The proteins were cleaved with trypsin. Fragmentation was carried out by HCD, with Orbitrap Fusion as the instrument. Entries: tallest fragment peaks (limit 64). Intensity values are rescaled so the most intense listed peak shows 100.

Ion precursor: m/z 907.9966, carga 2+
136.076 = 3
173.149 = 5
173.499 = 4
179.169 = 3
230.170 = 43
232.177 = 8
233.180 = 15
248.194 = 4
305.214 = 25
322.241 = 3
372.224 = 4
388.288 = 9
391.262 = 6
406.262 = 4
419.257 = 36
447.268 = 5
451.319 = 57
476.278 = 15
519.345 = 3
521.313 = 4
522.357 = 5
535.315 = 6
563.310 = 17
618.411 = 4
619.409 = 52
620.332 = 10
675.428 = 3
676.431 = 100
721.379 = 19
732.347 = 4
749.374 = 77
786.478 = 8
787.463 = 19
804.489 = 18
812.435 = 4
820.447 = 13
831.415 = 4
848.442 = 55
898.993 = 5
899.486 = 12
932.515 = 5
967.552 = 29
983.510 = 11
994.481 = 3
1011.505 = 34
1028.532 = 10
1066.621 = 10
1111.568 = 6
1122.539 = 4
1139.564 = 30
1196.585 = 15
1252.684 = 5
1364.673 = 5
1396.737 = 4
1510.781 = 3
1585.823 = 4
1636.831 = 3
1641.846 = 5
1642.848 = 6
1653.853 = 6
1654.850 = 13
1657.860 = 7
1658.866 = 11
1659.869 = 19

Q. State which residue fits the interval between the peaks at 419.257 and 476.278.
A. The difference is 57.021, which corresponds to glycine (G), residue mass 57.021.

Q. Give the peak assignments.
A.
y1+ +K(tmtpro) 451.319
y2+ +A 522.357
y3+ +P 619.409
y4+ +G 676.431
y5+ +Q 804.489
y6+ +Y 967.552
y7+ +V 1066.621
y9+ +GE 1252.684
y11+ +GS 1396.737
b1+ +(tmtpro)-N 419.257
b2+ +G 476.278
b3+ +S 563.310
b4+ +G 620.332
b5+ +E 749.374
b6+ +V 848.442
b7+ +Y 1011.505
b8+ +Q 1139.564
b9+ +G 1196.585
b11+ +PA 1364.673
y5-NH3+ 787.463
b5-NH3+ 732.347
b6-NH3+ 831.415
b7-NH3+ 994.481
b8-NH3+ 1122.539
a1+ 391.262
a3+ 535.315
a5+ 721.379
a6+ 820.447
a7+ 983.510
a8+ 1111.568
parent-H2O++ 898.993
parent-NH3++ 899.486
Y immonium 136.076
whole tag 305.214

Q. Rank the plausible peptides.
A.
  (tmtpro)-NGSGEVYQGPAK(tmtpro) 99%

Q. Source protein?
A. Peroxisomal multifunctional enzyme type 2 (Hsd17b4, P97852), residues 669 to 680.

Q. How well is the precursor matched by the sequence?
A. Error -1.8 ppm vs. calculated m/z 907.9983.

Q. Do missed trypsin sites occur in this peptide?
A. No missed sites.

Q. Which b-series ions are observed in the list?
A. b1, b2, b3, b4, b5, b6, b7, b8, b9 and b11.